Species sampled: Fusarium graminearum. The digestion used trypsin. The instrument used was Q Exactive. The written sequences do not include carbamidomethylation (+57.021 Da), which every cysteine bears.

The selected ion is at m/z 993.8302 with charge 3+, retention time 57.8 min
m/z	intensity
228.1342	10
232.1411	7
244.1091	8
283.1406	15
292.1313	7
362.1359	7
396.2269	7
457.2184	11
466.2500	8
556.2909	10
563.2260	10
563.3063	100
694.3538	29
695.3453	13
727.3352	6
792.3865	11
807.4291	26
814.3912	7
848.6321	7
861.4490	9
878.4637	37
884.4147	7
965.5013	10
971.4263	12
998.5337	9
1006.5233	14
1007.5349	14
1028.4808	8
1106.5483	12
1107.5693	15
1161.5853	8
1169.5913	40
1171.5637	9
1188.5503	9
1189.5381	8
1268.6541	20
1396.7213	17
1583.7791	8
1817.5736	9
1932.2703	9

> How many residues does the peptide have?
Peptide length = 27 residues.

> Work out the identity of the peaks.
232.1411	y2 +GR
466.2500	y4 +PH
563.3063	y5 +P
694.3538	y6 +M
807.4291	y7 +I
878.4637	y8 +A
1006.5233	y9 +Q
1169.5913	y10 +Y
1268.6541	y11 +V
1396.7213	y12 +Q
244.1091	b2 +WG
457.2184	b4 +VN
556.2909	b5 +V
1188.5503	b11
1583.7791	b15
861.4490	y8-NH3
228.1342	internal VQ
283.1406	internal PAN
292.1313	internal YQ
396.2269	internal PANL
1007.5349	y9 13C

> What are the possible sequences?
WGVNVQCLSGSPANLQVYQAIMPPHGR [very strong]